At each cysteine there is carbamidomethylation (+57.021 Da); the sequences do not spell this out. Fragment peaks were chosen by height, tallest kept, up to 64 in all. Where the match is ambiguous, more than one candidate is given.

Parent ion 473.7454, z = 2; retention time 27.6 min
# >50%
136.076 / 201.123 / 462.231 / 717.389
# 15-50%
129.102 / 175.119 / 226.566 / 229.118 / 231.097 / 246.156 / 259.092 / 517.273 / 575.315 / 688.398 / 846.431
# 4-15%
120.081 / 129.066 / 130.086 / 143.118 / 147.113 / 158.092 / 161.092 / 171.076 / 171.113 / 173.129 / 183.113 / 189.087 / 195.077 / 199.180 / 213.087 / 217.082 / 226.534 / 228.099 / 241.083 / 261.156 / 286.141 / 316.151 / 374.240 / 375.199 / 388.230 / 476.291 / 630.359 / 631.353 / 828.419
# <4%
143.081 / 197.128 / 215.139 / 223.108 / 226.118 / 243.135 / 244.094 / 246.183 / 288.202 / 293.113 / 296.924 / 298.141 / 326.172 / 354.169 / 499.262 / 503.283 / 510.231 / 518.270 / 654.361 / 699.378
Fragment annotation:
  175.119 y1
  246.156 y2
  375.199 y3
  462.231 y4
  575.315 y5
  688.398 y6
  259.092 b2
  158.092 y1-NH3
  223.108 y4-NH3 2+
  241.083 b2-H2O
  354.169 b3-H2O
  231.097 a2
Proposed peptide: EEIISEAR, probability 99%
Mods: none | Chemical formula: C39H67N11O16 | Mass error: -0.5 ppm | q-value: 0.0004 | From protein: 1-phosphofructokinase (Ferpe_1774, H9UE84) | Residues: 199-206 | Species: Fervidobacterium pennivorans | Observed mass: 945.476 Da
Probably co-isolated: VESLENVR (2+), giving b2 229.118, b3 316.151, y3 388.230, y4 517.273, y5 630.359, y6 717.389, y7 846.431

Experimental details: The sample is from Fervidobacterium pennivorans DSM 9078. The sample: strain: DSM 9078; genome: CP003260. The protein sample was treated with trypsin for digestion. Run on Orbitrap Exploris 480.